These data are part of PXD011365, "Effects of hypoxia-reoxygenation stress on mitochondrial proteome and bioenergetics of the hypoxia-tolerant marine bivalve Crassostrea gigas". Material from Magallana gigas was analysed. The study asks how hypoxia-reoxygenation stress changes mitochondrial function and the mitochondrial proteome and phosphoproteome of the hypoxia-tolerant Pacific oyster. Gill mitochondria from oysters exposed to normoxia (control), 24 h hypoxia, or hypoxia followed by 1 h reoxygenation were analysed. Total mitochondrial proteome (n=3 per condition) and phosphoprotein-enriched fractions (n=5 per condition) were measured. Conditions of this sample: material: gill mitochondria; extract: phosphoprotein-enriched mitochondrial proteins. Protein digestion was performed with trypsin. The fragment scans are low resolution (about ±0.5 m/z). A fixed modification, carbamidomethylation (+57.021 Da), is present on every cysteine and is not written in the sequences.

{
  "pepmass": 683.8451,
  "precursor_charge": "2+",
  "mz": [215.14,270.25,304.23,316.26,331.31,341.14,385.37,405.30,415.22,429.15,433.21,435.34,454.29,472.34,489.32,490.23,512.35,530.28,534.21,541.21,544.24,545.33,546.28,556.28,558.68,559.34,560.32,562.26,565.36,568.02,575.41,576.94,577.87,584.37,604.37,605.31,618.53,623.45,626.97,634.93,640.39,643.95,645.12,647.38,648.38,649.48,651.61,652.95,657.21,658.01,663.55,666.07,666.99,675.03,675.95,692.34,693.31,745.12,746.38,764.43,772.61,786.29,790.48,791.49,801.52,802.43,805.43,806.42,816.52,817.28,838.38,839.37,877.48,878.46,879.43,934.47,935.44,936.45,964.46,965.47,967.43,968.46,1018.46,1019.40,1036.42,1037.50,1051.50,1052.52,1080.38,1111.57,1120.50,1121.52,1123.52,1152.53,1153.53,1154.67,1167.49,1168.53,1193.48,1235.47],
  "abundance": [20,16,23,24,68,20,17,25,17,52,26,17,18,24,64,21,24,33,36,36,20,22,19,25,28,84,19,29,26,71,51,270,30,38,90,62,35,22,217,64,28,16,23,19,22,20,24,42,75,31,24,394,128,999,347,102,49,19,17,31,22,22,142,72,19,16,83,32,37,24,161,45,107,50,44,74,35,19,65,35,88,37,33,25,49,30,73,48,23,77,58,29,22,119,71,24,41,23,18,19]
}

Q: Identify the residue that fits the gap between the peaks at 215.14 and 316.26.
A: The separation is 101.12, consistent with threonine (T) at residue mass 101.05.

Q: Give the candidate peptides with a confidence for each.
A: TLTSSSPQSFSPK (0.99)

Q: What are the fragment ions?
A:
215.14	b2
316.26	b3
331.31	y3
559.34	b6-H2O
560.32	b6-H2O iso1
565.36	y5
576.94	y11++
675.03	p-H2O++
790.48	y7
791.49	y7 iso1
877.48	y8
878.46	y8 iso1
964.46	y9
965.47	y9 iso1
1018.46	b10-H2O
1036.42	b10
1037.50	b10 iso1
1051.50	y10
1052.52	y10 iso1
1123.52	b11
1152.53	y11
1153.53	y11 iso1